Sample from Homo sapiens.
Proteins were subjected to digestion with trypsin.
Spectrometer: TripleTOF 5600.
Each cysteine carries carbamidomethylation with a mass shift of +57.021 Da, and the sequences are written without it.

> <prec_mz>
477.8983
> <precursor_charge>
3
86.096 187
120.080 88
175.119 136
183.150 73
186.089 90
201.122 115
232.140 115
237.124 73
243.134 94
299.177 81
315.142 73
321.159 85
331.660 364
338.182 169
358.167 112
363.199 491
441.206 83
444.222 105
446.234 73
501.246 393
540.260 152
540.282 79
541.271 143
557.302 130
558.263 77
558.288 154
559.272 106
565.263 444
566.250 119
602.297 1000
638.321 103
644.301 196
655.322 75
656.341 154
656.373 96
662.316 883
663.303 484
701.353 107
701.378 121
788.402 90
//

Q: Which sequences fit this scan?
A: {"GQEVETSVTYYR": 0.99}

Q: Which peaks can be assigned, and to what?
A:
y1	175.12
y2	338.18
y3	501.25
y4	602.30
y5	701.35
y6	788.40
y9++	559.27
b2	186.09
b6	644.30
y2-NH3	321.16

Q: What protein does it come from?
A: Cytochrome b5 type B (CYB5B, O43169), residues 17 to 28.

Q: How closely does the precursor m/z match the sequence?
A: Against the calculated m/z of 477.8965, the error is +3.7 ppm.

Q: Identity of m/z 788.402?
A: mz=788.402; ion=y6; description=the last 6 residues (SVTYYR), charge 1+